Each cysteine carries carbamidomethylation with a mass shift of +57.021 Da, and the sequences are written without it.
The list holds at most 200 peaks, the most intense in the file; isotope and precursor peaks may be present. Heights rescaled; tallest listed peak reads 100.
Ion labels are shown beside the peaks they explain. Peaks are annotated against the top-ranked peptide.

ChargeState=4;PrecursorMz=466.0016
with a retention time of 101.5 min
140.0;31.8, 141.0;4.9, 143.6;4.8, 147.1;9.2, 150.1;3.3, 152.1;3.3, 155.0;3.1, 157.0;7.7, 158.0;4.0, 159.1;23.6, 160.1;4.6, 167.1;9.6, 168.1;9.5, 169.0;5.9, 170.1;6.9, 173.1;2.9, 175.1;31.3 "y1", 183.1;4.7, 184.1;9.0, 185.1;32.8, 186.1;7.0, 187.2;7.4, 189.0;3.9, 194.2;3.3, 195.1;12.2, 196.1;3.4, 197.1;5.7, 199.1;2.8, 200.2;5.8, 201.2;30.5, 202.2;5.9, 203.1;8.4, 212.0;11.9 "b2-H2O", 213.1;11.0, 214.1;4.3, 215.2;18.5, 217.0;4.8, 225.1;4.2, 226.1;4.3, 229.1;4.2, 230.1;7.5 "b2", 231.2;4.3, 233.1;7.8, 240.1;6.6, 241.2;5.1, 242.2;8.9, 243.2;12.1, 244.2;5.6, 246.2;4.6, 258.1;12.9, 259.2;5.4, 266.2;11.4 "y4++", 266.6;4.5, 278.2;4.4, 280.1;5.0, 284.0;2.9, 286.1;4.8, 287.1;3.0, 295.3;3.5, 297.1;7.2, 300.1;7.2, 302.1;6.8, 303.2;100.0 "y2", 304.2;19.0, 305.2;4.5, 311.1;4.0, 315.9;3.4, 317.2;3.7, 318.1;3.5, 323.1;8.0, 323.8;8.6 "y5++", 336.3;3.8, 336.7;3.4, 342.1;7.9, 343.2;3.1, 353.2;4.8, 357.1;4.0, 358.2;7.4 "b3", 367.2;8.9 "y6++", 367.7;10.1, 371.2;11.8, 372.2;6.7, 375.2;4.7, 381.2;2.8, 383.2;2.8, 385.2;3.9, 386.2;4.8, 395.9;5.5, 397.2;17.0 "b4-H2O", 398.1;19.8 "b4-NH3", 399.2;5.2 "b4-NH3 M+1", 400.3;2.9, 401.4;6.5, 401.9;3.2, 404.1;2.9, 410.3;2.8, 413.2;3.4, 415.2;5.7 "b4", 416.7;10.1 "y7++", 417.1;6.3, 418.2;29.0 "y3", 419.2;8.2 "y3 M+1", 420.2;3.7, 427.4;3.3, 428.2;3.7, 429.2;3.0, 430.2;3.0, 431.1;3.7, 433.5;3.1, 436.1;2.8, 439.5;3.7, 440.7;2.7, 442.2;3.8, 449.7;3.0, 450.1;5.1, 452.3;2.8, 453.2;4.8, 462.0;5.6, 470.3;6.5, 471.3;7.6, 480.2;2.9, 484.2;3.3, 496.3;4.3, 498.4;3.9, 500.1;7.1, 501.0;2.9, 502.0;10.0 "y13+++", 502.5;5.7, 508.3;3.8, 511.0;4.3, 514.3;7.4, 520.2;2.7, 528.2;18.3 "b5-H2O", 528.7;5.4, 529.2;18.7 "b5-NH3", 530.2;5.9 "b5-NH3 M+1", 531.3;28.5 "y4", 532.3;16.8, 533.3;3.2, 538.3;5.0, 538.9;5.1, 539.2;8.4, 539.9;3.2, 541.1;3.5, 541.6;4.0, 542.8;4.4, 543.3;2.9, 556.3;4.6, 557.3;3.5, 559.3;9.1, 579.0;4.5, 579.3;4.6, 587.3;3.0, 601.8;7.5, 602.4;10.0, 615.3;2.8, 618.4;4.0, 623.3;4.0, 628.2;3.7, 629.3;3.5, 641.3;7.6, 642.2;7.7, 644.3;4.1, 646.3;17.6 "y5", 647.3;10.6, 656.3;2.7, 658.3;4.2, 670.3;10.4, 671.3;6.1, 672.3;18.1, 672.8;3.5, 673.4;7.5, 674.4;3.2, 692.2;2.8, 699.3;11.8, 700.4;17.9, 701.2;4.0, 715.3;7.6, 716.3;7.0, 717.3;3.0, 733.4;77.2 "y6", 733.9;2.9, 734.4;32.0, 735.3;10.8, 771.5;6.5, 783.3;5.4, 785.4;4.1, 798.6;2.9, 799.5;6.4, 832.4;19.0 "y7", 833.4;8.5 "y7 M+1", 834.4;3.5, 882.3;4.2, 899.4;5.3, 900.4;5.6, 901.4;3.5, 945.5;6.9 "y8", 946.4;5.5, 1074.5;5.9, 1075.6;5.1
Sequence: QTQGMIKELVSDLDKR
ID confidence: secure, 99%
Modified residues: none
Calculated mass: 1859.9775 Da
Precursor mass error: -0.1 ppm
Matched intensity: 31%
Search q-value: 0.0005
Protein match: Serine protease inhibitor A3N (Serpina3n, Q91WP6)
Protein's organism: Mus musculus
Observed mass: 1859.977 Da
Order not fixed by the main ion series: Q1-T2, M5-E8

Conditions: The origin of the sample is Mus musculus. Proteins were subjected to digestion with trypsin. Low-resolution MS/MS; allow 0.5 m/z on fragment masses.